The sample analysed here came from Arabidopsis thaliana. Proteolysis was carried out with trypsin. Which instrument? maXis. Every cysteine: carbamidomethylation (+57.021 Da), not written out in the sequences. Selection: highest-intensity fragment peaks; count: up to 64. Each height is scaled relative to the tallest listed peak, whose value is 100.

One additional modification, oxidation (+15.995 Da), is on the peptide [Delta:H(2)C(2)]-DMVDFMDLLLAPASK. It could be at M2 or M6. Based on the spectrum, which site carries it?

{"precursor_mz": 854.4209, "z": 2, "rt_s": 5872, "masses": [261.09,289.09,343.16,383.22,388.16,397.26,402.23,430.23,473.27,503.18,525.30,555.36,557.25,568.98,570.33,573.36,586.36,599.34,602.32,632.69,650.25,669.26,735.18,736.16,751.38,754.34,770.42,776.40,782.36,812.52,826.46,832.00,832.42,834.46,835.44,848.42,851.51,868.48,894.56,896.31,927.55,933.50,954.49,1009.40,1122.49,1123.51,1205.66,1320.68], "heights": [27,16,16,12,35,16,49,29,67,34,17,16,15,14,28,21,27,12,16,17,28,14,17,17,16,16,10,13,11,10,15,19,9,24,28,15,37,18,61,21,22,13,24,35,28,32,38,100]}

Assigned site M2: [Delta:H(2)C(2)]-DM[Oxidation]VDFMDLLLAPASK. Checked against b3 at 388.16, y11 at 1205.66 and y12 at 1320.68: M2 fits, no fit for M6.

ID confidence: 90%
What each peak is: 402.23 -> y4 | 473.27 -> y5 | 586.36 -> y6 | 812.52 -> y8 | 927.55 -> y9 | 1205.66 -> y11 | 1320.68 -> y12 | 289.09 -> b2 | 388.16 -> b3 | 503.18 -> b4 | 650.25 -> b5 | 896.31 -> b7 | 1009.40 -> b8 | 1122.49 -> b9 | 261.09 -> a2